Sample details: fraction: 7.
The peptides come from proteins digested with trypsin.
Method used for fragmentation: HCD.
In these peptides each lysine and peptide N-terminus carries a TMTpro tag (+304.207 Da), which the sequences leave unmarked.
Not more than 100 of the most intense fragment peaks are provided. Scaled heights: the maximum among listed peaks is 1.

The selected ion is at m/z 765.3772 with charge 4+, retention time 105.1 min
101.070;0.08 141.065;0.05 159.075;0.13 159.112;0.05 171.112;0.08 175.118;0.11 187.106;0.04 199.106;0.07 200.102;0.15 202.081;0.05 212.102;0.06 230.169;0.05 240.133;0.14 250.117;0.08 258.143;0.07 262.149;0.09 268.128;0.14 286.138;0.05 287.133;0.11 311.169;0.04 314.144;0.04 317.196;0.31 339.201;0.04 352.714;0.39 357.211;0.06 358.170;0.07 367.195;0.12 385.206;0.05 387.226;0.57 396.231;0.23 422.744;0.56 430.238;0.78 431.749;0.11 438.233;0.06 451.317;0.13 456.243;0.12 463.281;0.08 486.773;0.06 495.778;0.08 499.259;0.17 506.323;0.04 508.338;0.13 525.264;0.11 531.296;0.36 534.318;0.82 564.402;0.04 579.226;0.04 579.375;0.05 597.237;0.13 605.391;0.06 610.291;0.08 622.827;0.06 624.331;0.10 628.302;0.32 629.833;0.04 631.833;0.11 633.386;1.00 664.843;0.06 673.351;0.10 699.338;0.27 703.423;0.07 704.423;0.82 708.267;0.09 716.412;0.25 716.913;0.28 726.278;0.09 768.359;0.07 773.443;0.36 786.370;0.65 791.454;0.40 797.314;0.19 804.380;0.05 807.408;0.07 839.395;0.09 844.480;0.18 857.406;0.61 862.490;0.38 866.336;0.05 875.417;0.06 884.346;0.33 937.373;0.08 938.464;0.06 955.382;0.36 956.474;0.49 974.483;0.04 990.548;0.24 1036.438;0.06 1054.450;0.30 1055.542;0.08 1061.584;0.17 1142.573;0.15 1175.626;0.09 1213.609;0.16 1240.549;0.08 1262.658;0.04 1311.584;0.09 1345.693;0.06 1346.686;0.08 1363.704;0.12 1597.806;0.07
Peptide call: GTAVASAQANSTPTSVASVVASAES(ph)PASR
How sure: 0.99
Theoretical neutral mass: 3057.4940 Da; Precursor mass error: -4.7 ppm; Matched intensity: 71%; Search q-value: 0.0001; Neutral mass: 3057.480 Da
Fragment annotation: 633.39 (b4), 704.42 (b5), 534.32 (b3), 430.24 (y4), 786.37 (y8-H3PO4), 857.41 (y9-H3PO4), 956.47 (y10-H3PO4), 791.45 (b6), 862.49 (b7), 773.44 (b6-H2O), 955.38 (y9), 884.35 (y8), 628.30 (y6-H3PO4), 1054.45 (y10), 699.34 (y7-H3PO4), 990.55 (b8), 797.31 (y7), 844.48 (b7-H2O), 1061.58 (b9), 499.26 (y5-H3PO4), 1213.61 (y13-H3PO4), 1142.57 (y12-H3PO4), 200.10 (internal-AQ), 268.13 (internal-STP-H2O), 240.13 (internal-VAS-H2O), 597.24 (y5), 159.08 (internal-AS), 1363.70 (b12), 456.24 (internal-PTSVA), 287.13 (internal-SAQ), 175.12 (y1), 1175.63 (b10), 726.28 (y6), 839.40 (y17-H2O++), 1311.58 (y13), 262.15 (y2), 708.27 (y6-H2O), 171.11 (internal-AV), 463.28 (b2), 1240.55 (y12), 1055.54 (y11-H3PO4), 1346.69 (b12-NH3), 101.07 (imm. Q), 937.37 (y9-H2O), 199.11 (internal-TP), 358.17 (internal-ASAQ), 1597.81 (y17-H3PO4), 258.14 (internal-VAS), 1345.69 (b12-H2O), 605.39 (a4), 357.21 (internal-VASV), 1036.44 (y10-H2O), 286.14 (internal-STP), 202.08 (internal-NS), 866.34 (y8-H2O), 385.21 (internal-PTSV), 141.07 (internal-AS-H2O), 159.11 (internal-SV-CO), 187.11 (internal-SV), 506.32 (a3), 314.14 (internal-QAN), 1262.66 (b11), 579.23 (y5-H2O)